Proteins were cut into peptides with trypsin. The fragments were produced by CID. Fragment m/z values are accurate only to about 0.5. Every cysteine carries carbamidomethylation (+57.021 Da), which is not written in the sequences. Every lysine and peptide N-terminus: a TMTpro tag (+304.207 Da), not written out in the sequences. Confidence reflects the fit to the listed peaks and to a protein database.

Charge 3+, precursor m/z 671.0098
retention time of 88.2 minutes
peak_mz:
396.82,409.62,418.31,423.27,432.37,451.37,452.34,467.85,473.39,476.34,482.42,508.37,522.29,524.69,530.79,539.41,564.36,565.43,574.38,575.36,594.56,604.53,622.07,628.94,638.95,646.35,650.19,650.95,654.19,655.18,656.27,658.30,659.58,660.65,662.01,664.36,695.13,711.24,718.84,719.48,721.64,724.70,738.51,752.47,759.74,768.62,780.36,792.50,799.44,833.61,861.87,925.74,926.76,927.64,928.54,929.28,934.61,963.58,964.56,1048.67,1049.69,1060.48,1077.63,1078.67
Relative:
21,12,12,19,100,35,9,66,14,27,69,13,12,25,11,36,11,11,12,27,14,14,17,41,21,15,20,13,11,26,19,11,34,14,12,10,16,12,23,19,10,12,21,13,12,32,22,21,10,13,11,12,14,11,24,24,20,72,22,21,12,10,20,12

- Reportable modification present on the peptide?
  The answer is no.

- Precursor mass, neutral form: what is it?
  Result 2010.008 Da; calc: (m/z − 1.00728) × 3.

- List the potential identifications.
  1. IMDQAANPQYVWDR (0.99)

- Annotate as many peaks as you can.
  476.34 → y3
575.36 → y4
738.51 → y5
963.58 → y7
482.42 → y7++
1077.63 → y8
539.41 → y8++
418.31 → b1
792.50 → b4
432.37 → b5++
934.61 → b6
467.85 → b6++
1048.67 → b7
768.62 → b11++
964.56 → y7 M+1
1049.69 → b7 M+1
1078.67 → y8 M+1

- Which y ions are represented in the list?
  y3, y4, y5, y7 and y8.

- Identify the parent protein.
  CLIP-associating protein 1 (CLASP1, Q7Z460), residues 118 to 131.

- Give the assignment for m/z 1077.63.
  m/z 1077.63 is labelled y8, which refers to the last 8 residues (NPQYVWDR), charge 1+.